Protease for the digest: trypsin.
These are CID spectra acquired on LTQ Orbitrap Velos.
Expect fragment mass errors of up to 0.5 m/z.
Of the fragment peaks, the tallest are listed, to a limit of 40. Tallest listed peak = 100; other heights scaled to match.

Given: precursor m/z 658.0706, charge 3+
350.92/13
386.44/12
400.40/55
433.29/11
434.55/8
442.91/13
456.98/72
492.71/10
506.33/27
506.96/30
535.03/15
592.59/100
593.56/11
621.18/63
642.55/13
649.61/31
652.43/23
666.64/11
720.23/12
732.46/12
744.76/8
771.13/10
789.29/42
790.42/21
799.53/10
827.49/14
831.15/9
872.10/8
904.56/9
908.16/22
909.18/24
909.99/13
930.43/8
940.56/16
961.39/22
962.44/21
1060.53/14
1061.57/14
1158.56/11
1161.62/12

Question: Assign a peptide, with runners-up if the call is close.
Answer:
1) [TMT6plex]-K[TMT6plex]LVIVGDGAC[Nethylmaleimide]GK[TMT6plex]: 99%

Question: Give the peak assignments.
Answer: b2^2 (350.92) | b3^2 (400.40) | y2 (433.29) | b4^2 (456.98) | b5^2 (506.33) | b6^2 (535.03) | b7^2 (592.59) | b8^2 (621.18) | prec-H2O^3 (652.43) | y4 (732.46) | y5 (789.29) | y5 13C (790.42) | b3 (799.53) | y6 (904.56) | y7 (961.39) | y8 (1060.53)

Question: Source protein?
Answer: Transforming protein RhoA (Rhoa, Q9QUI0), residues 7 to 18 (other genes whose proteins hold it: 2).

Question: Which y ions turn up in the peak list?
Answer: y2, y4, y5, y6, y7 and y8.

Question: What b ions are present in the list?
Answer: b2, b3, b4, b5, b6, b7 and b8.

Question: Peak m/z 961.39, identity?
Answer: mz=961.39; ion=y7; description=the last 7 residues (GDGACGK), charge 1+